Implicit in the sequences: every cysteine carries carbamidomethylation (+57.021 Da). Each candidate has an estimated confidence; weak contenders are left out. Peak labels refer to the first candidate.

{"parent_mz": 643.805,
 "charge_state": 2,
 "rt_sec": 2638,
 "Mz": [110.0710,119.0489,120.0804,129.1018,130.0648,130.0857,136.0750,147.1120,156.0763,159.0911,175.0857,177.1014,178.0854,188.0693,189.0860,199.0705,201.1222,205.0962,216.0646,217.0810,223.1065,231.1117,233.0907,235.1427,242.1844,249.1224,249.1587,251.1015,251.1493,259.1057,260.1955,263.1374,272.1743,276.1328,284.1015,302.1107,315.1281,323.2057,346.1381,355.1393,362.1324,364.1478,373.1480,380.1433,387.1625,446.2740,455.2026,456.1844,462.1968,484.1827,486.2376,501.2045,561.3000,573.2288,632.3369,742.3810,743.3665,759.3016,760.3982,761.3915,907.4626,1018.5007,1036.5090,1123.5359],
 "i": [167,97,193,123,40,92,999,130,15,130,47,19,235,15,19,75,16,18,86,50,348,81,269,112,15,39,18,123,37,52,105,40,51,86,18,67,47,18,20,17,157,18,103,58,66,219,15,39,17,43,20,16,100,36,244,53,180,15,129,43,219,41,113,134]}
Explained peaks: Imm-F at 120.0804; y1-H2O at 129.1018; y1-NH3 at 130.0857; Imm-Y at 136.0750; y1 at 147.1120; Imm-W at 159.0911; internal SE-CO at 189.0860; internal SE-H2O at 199.0705; internal SE at 217.0810; a2 at 223.1065; b2-H2O at 233.0907; y2-H2O at 242.1844; b2 at 251.1015; y2 at 260.1955; internal FQ at 276.1328; internal DW at 302.1107; internal QAD at 315.1281; internal SEF-H2O at 346.1381; b3-H2O at 362.1324; internal SEF at 364.1478; internal ADW at 373.1480; b3 at 380.1433; y3 at 446.2740; internal FQAD at 462.1968; internal QADW at 501.2045; y4 at 561.3000; y5 at 632.3369; y6-H2O at 742.3810; y6-NH3 at 743.3665; y6 at 760.3982; y7 at 907.4626; y8-H2O at 1018.5007; y8 at 1036.5090; y9 at 1123.5359
Assignment: YSEFQADWLK
Confidence: 0.99
Modified residues: none
Formula: C61H83N13O18
Bond coverage: 9 of 9
Taxon: Homo sapiens

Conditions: The sample was obtained from Homo sapiens. Ion dissociation was performed by HCD.